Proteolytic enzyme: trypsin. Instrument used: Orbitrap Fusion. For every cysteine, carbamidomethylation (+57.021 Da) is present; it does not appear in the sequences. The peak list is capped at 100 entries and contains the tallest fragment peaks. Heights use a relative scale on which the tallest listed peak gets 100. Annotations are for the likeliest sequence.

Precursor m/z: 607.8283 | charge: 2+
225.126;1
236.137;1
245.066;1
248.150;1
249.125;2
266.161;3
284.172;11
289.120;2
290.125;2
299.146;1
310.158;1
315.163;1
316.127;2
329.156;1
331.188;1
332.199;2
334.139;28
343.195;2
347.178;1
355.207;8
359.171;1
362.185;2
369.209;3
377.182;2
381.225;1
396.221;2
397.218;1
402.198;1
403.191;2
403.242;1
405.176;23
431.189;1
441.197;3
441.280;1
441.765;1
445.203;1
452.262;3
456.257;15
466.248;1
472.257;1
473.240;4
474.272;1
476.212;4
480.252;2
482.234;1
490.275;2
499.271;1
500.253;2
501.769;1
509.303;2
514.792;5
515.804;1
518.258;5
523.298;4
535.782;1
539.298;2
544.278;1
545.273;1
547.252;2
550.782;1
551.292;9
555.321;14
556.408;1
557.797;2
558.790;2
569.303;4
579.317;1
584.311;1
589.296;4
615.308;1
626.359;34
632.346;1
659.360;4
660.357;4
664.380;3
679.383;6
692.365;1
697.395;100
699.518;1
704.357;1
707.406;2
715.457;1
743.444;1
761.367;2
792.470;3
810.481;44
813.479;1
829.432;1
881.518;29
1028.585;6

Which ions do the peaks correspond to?
284.172 y2+ +HK; 355.207 y3+ +A; 456.257 y4+ +T; 555.321 y5+ +V; 626.359 y6+ +A; 697.395 y7+ +A; 810.481 y8+ +I; 881.518 y9+ +A; 1028.585 y10+ +F; 514.792 y10++; 579.317 y11++ +E; 334.139 b3+ +GEF; 405.176 b4+ +A; 518.258 b5+ +I; 589.296 b6+ +A; 266.161 y2-H2O+; 679.383 y7-H2O+; 792.470 y8-H2O+; 316.127 b3-H2O+; 500.253 b5-H2O+; 377.182 a4+; 332.199 internal FAI; 343.195 internal AAVT

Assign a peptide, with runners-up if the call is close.
GEFAIAAVTAHK
Est. probability: 99%

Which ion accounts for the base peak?
m/z: 697.395 | Ion: y7+ | Description: the last 7 residues (AAVTAHK), charge 1+